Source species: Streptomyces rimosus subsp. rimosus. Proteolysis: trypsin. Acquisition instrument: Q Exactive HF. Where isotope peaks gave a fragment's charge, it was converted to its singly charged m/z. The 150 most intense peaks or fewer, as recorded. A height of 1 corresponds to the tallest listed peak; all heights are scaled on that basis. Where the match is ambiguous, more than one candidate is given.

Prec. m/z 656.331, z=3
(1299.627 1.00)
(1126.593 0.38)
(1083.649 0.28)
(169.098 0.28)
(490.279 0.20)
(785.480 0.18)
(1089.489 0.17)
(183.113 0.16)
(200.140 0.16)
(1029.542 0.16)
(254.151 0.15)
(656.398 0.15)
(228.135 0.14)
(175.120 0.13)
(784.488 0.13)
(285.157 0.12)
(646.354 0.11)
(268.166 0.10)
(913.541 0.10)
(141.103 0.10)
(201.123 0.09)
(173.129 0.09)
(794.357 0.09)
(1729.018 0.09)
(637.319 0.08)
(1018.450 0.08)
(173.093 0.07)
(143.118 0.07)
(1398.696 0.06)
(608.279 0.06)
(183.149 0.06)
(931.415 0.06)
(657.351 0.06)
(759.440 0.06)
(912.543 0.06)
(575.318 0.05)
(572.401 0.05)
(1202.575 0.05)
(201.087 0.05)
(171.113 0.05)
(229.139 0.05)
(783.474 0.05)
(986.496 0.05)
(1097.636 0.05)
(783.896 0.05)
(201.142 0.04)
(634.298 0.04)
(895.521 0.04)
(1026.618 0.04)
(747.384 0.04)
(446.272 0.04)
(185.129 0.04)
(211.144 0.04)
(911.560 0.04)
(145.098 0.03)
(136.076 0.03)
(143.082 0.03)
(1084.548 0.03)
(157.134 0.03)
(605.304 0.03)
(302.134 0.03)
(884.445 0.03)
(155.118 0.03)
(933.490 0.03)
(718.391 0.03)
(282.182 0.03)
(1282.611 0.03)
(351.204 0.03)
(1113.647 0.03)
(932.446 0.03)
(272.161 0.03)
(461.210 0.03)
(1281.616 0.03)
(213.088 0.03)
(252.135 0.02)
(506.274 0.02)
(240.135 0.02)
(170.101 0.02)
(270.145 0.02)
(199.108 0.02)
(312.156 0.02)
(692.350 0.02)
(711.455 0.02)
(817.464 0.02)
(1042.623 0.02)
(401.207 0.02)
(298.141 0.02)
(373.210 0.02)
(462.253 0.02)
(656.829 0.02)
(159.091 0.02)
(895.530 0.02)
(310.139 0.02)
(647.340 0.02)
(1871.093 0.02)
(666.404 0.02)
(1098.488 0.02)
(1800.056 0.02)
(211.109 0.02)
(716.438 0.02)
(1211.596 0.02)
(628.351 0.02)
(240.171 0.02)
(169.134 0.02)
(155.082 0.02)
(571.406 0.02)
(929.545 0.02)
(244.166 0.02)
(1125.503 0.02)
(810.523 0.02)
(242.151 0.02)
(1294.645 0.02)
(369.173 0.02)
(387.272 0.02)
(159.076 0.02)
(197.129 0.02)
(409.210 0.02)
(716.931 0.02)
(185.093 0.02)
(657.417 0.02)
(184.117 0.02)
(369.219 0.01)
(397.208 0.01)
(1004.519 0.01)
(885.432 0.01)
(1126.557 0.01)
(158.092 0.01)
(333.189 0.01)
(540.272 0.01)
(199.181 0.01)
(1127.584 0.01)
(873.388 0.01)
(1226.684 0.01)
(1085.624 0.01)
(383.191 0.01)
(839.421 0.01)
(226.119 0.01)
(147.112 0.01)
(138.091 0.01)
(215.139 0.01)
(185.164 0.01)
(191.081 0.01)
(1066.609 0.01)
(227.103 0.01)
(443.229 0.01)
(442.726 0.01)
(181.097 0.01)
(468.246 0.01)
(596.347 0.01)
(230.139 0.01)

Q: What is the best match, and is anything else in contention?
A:
1. VTAEPAVPIASHWFGNDR (confidence 0.99)

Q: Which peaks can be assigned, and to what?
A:
- 158.092: y1-NH3
- 159.091: immonium W
- 173.129: a2
- 175.120: y1
- 183.113: b2-H2O
- 184.117: b2-H2O isotope
- 201.123: b2
- 244.166: a3
- 254.151: b3-H2O
- 268.166: int(PAV)
- 272.161: b3
- 282.182: int(PIA)
- 298.141: int(AEP)
- 302.134: int(TAE)
- 373.210: a4
- 383.191: b4-H2O
- 397.208: int(EPAV)
- 401.207: b4
- 461.210: y4
- 506.274: int(PIASH)
- 608.279: y5
- 692.350: int(PIASHW)
- 783.896: y14++
- 794.357: y6
- 839.421: b16++
- 931.415: y7
- 1018.450: y8
- 1089.489: y9
- 1202.575: y10
- 1281.616: y11-H2O
- 1282.611: y11-NH3
- 1299.627: y11
- 1398.696: y12